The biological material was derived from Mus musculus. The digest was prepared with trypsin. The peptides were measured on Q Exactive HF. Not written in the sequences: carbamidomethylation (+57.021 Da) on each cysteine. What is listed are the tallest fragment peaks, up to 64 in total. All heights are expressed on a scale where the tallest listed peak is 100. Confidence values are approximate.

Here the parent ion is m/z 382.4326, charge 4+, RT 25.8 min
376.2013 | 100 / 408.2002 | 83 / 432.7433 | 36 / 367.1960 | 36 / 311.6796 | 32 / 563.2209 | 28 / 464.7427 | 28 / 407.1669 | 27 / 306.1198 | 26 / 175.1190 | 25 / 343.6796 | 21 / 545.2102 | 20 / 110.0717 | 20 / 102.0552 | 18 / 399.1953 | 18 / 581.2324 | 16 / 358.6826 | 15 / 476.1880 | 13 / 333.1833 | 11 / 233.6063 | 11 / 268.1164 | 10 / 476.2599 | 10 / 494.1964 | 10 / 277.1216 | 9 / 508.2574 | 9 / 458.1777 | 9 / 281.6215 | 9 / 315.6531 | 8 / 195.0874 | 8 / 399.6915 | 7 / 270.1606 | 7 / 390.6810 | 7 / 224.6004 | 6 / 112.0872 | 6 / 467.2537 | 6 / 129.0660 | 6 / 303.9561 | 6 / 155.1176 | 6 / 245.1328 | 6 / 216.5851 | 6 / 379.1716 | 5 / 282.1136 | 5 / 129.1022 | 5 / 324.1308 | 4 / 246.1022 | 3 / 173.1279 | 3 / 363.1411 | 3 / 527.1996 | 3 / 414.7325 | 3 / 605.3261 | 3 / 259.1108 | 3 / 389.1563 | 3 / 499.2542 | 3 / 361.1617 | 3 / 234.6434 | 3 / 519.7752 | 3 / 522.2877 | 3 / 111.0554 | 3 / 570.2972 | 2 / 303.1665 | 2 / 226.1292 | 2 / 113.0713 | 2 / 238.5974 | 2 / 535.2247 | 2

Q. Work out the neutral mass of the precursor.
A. 1525.701 Da, which is the difference m/z − 1.00728 multiplied by 4.

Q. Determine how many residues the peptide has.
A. Its length is 13 residues.

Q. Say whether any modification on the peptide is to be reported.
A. Yes, the peptide bears oxidation on M9.

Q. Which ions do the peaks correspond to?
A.
m/z 102.0552: a1
m/z 110.0717: imm. H
m/z 112.0872: imm. R-NH3
m/z 175.1190: y1
m/z 195.0874: int(GH)
m/z 226.1292: y3-NH3^2
m/z 234.6434: y3^2
m/z 270.1606: y4^2
m/z 306.1198: b3-H2O
m/z 311.6796: y5-CH4SO^2
m/z 324.1308: b3
m/z 343.6796: y5^2
m/z 376.2013: y6-CH4SO^2
m/z 399.1953: y6-H2O^2
m/z 399.6915: y6-NH3^2
m/z 407.1669: b4-H2O
m/z 408.2002: y6^2
m/z 432.7433: y7-CH4SO^2
m/z 464.7427: y7^2
m/z 476.2599: y8-CH4SO^2
m/z 494.1964: b5-H2O
m/z 499.2542: y8-H2O^2
m/z 508.2574: y8^2
m/z 522.2877: y4-NH3
m/z 581.2324: b6-H2O

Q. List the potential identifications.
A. EGHTSSLEM(+15.99)AHRR
Estimated probability: 0.99

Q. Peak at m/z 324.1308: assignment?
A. m/z 324.1308 is labelled b3, which refers to the first 3 residues (EGH), charge 1+.

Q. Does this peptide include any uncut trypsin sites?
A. The enzyme failed to cut after R12, giving a count of 1.

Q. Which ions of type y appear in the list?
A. y1, y3, y4, y5, y6, y7 and y8.

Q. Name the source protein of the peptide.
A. Target of EGR1 protein 1 (Toe1, Q9D2E2), residues 398 to 410.